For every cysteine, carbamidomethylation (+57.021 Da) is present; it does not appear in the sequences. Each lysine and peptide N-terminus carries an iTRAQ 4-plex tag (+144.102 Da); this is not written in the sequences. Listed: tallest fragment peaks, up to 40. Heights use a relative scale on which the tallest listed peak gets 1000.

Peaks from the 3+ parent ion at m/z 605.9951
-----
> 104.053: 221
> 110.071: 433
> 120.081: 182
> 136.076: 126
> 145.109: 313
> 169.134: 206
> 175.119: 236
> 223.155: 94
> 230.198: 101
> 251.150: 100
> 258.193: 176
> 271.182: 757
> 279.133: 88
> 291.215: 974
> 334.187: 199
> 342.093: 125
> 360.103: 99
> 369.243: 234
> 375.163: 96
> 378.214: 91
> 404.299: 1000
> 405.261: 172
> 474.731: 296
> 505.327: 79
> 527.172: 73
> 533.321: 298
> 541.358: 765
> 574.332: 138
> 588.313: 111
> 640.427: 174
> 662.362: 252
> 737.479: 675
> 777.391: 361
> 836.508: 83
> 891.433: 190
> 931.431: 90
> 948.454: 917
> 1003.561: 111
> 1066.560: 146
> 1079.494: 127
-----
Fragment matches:
404.299  y2
291.215  y1
948.454  b7
541.358  y3
271.182  y3²⁺
737.479  y5
110.071  Imm-H
777.391  b5
145.109  intact tag
533.321  b3
662.362  b4
369.243  y5²⁺
104.053  Imm-M
334.187  internal PVH
891.433  b6
120.081  Imm-F
258.193  b1
640.427  y4
405.261  b2
1079.494  b8
230.198  a1
251.150  internal HL
223.155  internal HL-CO
931.431  b7-NH3
505.327  a3
What it could be: {"LFQEDNGMPVHLK": 0.99}
Mods: only the fixed ones
Mass error: +2.3 ppm
Intensity explained: 81%
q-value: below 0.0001
Protein: Cytochrome c oxidase subunit 7A2, mitochondrial (Cox7a2, P48771)
Position in protein: 34-46

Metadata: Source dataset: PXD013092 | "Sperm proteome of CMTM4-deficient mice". Sample organism: Mus musculus. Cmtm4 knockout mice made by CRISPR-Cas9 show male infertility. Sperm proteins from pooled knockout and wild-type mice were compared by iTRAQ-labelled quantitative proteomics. The protein sample was treated with trypsin for digestion. MS instrument: Q Exactive.